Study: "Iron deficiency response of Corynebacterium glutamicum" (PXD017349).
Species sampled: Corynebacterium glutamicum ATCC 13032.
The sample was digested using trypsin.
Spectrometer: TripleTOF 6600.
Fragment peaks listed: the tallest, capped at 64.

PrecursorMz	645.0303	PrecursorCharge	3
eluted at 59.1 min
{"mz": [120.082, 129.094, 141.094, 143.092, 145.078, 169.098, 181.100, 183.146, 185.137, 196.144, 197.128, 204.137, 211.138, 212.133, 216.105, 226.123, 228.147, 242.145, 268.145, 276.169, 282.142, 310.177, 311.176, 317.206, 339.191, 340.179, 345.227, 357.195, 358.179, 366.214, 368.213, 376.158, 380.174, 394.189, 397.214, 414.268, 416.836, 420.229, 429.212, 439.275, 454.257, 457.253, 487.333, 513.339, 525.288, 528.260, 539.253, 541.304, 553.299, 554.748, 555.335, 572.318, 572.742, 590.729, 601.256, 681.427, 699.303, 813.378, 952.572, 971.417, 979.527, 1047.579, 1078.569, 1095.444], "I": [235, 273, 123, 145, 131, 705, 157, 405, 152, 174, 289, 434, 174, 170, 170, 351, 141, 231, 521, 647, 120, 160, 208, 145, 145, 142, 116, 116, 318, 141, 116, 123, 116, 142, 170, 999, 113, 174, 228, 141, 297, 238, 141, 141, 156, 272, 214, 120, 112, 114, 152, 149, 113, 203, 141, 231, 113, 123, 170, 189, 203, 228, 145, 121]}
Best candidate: AAVSGAAPAGLTPTSPAVPIGK
Estimated confidence: 60%
Neutral mass: 1932.069 Da
Peak assignments: 414.268 -> y4, 204.137 -> y2, 242.145 -> b3, 681.427 -> y7, 311.176 -> b4-H2O, 513.339 -> y5